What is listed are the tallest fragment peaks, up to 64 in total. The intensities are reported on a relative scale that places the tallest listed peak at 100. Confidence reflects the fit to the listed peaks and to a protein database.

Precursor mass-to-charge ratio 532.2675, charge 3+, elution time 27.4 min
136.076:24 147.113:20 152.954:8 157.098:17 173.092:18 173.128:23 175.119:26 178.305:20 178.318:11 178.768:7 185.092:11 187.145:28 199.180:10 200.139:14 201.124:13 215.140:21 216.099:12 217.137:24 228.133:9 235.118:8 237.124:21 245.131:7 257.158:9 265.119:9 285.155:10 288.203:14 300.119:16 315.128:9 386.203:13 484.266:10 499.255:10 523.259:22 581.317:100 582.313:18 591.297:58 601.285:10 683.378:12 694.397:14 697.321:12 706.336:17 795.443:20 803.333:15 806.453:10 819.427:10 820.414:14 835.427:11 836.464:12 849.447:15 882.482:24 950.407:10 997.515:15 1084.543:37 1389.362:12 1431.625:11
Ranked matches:
1) AGVGEPSDSTLPHTAR - secure
Molecular formula: C66H107N21O25 | Calculated monoisotopic mass: 1593.7747 Da | Precursor mass error: +3.7 ppm | Matched intensity: 40% | Backbone bonds with an ion: 11 of 15 | Precursor neutral mass: 1593.781 Da | Order taken from the database: A1-V3, H13-A15
What each peak is:
mz,ion
175.12,y(1)
484.27,y(4)
581.32,y(5)
694.40,y(6)
795.44,y(7)
882.48,y(8)
997.52,y(9)
499.26,y(9)²⁺
1084.54,y(10)
591.30,y(11)²⁺
228.13,b(3)
285.16,b(4)
200.14,a(3)
300.12,internal PSD
601.29,internal PSDSTL

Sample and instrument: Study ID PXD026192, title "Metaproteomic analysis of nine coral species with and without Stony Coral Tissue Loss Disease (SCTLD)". Digestion enzyme: trypsin. MS/MS acquired on Orbitrap Fusion Lumos.